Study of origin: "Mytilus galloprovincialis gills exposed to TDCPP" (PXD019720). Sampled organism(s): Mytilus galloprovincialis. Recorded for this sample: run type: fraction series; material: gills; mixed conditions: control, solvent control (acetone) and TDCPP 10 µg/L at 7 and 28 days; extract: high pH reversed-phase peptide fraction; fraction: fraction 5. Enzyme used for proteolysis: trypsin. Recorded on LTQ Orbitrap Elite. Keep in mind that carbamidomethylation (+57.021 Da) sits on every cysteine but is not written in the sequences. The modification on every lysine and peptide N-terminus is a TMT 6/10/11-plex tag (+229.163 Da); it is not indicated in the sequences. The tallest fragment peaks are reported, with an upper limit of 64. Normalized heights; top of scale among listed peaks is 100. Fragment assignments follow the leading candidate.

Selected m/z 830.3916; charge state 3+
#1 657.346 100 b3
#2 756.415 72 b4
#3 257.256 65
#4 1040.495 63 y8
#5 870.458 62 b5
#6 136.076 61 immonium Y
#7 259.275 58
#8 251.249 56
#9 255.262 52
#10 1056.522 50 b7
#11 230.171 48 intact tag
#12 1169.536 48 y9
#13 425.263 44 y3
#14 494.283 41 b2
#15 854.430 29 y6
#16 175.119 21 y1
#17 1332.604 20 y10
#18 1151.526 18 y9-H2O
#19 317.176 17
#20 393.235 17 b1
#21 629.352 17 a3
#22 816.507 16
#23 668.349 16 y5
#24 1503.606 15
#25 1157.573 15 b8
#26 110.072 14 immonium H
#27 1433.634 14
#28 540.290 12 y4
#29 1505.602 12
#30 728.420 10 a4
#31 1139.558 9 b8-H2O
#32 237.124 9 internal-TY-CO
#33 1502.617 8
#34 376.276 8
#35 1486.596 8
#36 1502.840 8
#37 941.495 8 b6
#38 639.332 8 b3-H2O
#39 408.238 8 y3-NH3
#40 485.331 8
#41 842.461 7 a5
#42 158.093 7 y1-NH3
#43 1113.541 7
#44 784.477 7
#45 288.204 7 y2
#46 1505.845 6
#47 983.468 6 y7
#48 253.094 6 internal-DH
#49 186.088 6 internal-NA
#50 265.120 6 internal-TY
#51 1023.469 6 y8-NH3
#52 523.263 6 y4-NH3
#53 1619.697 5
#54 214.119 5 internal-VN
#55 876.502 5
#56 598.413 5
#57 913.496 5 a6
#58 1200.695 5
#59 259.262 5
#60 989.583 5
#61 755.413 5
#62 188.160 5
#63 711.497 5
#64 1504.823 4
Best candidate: YTYVNADTYEGEWQDHLR
Reliability: confident
Chemical formula: C109[13C]4H158N27[15N]O36 | Intensity explained: 68%